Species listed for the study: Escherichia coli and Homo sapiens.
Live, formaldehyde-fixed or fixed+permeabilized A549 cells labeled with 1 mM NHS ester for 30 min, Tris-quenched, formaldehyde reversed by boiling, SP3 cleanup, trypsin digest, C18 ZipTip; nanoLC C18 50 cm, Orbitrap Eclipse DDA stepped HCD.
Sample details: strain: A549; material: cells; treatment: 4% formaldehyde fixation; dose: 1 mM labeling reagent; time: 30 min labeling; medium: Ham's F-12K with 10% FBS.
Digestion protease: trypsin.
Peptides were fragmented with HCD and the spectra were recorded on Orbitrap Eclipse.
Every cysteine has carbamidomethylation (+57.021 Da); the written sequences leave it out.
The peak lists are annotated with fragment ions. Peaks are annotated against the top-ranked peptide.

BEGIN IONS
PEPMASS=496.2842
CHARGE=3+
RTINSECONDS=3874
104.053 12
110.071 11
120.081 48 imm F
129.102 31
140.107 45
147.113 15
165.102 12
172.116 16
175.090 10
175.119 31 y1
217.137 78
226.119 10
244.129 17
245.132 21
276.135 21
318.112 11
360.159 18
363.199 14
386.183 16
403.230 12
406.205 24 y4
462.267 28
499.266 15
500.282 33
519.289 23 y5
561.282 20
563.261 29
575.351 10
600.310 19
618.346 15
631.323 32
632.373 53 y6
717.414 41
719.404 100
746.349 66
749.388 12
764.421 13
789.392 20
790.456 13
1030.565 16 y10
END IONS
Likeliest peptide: KSGK[+56.0262]PGPFLLSGSR, speculative / K[+56.0262]SGKPGPFLLSGSR, speculative
Neutral mass: 1485.831 Da